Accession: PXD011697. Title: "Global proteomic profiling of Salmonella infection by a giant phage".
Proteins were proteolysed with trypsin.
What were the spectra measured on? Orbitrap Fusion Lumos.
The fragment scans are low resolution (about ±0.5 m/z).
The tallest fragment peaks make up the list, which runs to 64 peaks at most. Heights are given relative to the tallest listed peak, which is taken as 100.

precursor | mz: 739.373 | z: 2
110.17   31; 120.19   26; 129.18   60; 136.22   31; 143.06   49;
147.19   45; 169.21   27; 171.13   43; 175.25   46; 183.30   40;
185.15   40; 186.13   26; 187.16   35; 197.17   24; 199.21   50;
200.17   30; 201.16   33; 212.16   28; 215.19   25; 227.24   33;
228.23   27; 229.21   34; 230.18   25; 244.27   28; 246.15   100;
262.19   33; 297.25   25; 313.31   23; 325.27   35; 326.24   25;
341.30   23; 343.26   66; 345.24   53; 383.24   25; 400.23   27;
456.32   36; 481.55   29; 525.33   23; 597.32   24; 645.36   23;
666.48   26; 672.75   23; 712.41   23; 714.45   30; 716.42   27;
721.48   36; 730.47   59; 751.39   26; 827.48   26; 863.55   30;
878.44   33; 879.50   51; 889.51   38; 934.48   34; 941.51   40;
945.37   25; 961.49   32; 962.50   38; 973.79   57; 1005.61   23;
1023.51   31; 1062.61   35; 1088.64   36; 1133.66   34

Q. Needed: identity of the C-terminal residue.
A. Lysine, i.e. K.

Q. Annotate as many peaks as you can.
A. 147.19 = y1+ | 645.36 = y6+ | 716.42 = y7+ | 863.55 = y8+ | 934.48 = y9+ | 1005.61 = y10+ | 1062.61 = y11+ | 1133.66 = y12+ | 345.24 = b3+ | 129.18 = y1-H2O+ | 400.23 = y4-H2O+ | 597.32 = b7-H2O+ | 229.21 = b2-NH3+ or y2-NH3+ | 246.15 = b2+ or y2+ | 730.47 = p-H2O++ | 120.19 = Imm-F

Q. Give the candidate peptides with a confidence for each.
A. MNVAGAAFANIDGVK (0.85); else GATC(cam)FNLEELPVK (0.05)
The evidence is split between these peptides.

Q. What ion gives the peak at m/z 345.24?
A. At m/z 345.24 the ion is b3+, which denotes the first 3 residues (MNV), charge 1+.

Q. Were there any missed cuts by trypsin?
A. No site was missed.

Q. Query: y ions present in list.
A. y1, y6, y7, y8, y9, y10, y11 and y12.

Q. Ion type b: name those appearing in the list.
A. b3.